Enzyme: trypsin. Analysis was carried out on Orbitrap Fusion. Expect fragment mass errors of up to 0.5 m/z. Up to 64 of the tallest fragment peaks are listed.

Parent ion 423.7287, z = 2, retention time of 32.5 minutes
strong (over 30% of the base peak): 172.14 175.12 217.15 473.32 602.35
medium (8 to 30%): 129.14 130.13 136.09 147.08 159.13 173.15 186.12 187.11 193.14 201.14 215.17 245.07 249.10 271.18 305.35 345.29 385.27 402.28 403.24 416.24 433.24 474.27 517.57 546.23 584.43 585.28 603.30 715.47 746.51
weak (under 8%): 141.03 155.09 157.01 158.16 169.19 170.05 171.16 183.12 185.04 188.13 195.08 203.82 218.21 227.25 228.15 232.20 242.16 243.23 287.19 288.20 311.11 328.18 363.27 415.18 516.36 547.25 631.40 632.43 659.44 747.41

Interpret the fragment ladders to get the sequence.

The precursor appears at m/z 423.7287 with charge 2+; its neutral mass is 845.443 Da.

Here is the y series, read from the C-terminus and starting from water plus a proton (19.018):
y1 175.12: +156.10 = R
y2 288.20: +113.08 = L/I
y3 345.29: +57.09 = G
y4 402.28: +56.99 = G
y5 473.32: +71.04 = A
y6 602.35: +129.03 = E
y7 715.47: +113.12 = L/I
Last y ion to MH+: 130.98 = M

Assigned peptide MLEAGGLR, theoretical mass 845.443 Da. Telling L from I takes more than these masses.

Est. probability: 99%
Labelled peaks: 158.16 = y1-NH3, 175.12 = y1, 217.15 = a2, 227.25 = b2-H2O, 245.07 = b2, 271.18 = y2-NH3, 288.20 = y2, 328.18 = y3-NH3, 345.29 = y3, 385.27 = y4-NH3, 402.28 = y4, 403.24 = y4 iso1, 473.32 = y5, 474.27 = y5 iso1, 602.35 = y6, 603.30 = y6 iso1, 715.47 = y7